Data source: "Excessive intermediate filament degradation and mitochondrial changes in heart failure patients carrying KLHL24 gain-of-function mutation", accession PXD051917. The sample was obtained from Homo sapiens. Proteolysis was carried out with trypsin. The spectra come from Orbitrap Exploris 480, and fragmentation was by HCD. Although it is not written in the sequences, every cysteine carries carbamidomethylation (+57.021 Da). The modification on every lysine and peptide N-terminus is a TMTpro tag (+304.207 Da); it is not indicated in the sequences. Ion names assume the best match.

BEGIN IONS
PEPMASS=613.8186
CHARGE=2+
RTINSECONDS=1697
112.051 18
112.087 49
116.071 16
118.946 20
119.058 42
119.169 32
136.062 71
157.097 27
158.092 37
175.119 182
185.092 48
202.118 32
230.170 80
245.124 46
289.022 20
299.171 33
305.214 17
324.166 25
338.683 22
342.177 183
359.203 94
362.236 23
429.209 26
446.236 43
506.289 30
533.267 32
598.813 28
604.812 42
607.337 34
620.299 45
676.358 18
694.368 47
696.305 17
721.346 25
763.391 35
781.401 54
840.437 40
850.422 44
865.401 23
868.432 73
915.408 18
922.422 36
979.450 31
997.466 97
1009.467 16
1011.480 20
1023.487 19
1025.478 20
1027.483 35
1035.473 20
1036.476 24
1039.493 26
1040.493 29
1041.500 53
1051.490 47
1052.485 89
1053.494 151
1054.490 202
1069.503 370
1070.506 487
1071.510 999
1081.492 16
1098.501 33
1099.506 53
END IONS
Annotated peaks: 175.12 (y1 +R) | 359.20 (y3 +PS) | 446.24 (y4 +S) | 533.27 (y5 +S) | 620.30 (y6 +S) | 721.35 (y7 +T) | 865.40 (y9 +GS) | 362.24 (b1 +G) | 506.29 (b3 +GS) | 607.34 (b4 +T) | 694.37 (b5 +S) | 781.40 (b6 +S) | 868.43 (b7 +S) | 158.09 (y1-NH3) | 245.12 (y2-NH3) | 342.18 (y3-NH3) | 429.21 (y4-NH3) | 676.36 (b5-H2O) | 763.39 (b6-H2O) | 850.42 (b7-H2O) | 840.44 (a7) | 604.81 (p-H2O 2+) | 112.09 (immonium R-NH3) | 305.21 (tag ion)
Sequence: GGSTSSSPSR
Estimated confidence: 99%
Formula: C42[13C]7H84N14[15N]2O20
Theoretical neutral mass: 1225.6223 Da
Mass error: +0.3 ppm
Intensity explained: 27%
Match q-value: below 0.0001
Source protein: Delta(14)-sterol reductase LBR (LBR, Q14739)
Position in protein: 65-74
Organism: Homo sapiens